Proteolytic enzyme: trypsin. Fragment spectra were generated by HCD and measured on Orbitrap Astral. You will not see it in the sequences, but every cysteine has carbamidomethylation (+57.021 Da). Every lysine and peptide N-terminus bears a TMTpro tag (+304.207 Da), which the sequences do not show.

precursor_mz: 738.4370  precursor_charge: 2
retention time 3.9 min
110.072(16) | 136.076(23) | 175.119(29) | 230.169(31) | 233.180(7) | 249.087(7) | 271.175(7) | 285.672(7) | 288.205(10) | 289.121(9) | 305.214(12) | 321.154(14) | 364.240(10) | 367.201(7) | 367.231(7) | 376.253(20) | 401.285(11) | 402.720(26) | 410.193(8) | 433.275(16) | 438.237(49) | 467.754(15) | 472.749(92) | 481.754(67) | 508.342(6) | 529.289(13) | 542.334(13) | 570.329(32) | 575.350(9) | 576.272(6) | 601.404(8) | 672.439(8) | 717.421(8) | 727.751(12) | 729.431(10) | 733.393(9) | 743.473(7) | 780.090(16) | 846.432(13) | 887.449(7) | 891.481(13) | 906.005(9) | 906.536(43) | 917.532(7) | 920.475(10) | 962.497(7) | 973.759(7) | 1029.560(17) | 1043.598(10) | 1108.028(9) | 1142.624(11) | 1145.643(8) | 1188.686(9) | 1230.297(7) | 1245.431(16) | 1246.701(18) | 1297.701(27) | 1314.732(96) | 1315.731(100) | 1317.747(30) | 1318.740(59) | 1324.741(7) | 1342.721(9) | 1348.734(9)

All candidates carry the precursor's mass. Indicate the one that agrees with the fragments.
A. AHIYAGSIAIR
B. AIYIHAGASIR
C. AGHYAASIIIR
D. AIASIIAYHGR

Option C.

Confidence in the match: firm
Annotated peaks:
* 472.749 = b_7-H2O++
* 481.754 = b_7++
* 438.237 = b_6++
* 906.536 = y_8
* 570.329 = b_3
* 175.119 = y_1
* 402.720 = b_5++
* 136.076 = imm Y
* 376.253 = b_1
* 433.275 = b_2
* 110.072 = imm H
* 542.334 = a_3
* 529.289 = b_8-H2O++
* 305.214 = tag ion
* 401.285 = y_3
* 1043.598 = y_9
* 729.431 = precursor-H2O++
* 288.205 = y_2
* 1188.686 = b_9
* 733.393 = b_4
* 672.439 = y_6
* 601.404 = y_5
* 271.175 = y_2-NH3
* 962.497 = b_7
* 743.473 = y_7